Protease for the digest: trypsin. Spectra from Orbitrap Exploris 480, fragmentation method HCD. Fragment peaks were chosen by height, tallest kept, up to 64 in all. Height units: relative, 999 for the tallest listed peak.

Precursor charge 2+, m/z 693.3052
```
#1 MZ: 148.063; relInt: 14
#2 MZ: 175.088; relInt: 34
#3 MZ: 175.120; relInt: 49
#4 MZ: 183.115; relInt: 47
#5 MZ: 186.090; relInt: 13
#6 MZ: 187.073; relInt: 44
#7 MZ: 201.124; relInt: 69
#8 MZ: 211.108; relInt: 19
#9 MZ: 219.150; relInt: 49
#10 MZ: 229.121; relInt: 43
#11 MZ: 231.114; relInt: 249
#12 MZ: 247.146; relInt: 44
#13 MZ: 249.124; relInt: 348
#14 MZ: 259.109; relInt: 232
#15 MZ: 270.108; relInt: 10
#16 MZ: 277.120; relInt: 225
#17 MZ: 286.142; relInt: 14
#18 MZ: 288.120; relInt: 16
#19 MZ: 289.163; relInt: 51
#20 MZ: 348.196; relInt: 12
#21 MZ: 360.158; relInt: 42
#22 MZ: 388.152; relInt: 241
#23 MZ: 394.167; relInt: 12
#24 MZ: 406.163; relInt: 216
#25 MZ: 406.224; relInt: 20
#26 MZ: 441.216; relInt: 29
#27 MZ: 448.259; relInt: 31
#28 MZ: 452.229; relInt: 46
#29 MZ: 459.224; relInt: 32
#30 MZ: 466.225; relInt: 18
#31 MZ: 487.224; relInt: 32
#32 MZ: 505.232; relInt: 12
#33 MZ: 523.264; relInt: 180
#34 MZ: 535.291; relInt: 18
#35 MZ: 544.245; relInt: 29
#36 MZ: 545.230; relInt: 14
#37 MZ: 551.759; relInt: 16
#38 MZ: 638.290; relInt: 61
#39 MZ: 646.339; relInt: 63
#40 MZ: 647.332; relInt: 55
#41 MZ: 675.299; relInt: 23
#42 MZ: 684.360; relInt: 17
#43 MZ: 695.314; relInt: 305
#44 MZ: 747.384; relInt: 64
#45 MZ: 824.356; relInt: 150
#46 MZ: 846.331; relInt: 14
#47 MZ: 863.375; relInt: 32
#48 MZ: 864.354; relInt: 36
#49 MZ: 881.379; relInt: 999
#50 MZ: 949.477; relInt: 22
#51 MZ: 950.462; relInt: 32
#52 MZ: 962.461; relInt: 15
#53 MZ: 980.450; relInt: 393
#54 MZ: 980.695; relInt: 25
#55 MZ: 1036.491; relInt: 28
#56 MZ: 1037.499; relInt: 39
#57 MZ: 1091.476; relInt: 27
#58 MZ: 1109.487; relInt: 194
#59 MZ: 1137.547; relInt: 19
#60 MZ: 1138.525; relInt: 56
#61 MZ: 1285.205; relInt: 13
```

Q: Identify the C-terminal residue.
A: Arginine [R].

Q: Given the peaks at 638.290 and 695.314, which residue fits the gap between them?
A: The residue matching the gap of 57.024 is glycine (G), residue mass 57.021.

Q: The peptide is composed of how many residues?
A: 12 residues.

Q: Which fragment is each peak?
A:
175.12	y1+
187.07	int(GE)
201.12	int(DI-CO)
229.12	int(DI)
249.12	a2+
259.11	b2-H2O+
277.12	b2+
286.14	int(DIG)
289.16	y2+
452.23	y3+
487.22	b4-H2O+
505.23	b4+
523.26	y4+
544.25	b5-H2O+
638.29	y5+
695.31	y6+
824.36	y7+
863.38	y8-H2O+
864.35	y8-NH3+
881.38	y8+
1091.48	y10-H2O+
1109.49	y10+

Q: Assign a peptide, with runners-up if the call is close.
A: EFDIGEGDAYNR
Confidence: very strong, 99%
Could also be: none close

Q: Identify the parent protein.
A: Outer membrane protein assembly factor BamA (bamA, A0ABX6EGE8, Methylocystis rosea), residues 305 to 316.

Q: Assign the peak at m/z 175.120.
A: Ion y1+ is the peak at m/z 175.120: the last residue (R), charge 1+.

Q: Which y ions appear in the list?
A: y1, y2, y3, y4, y5, y6, y7, y8 and y10.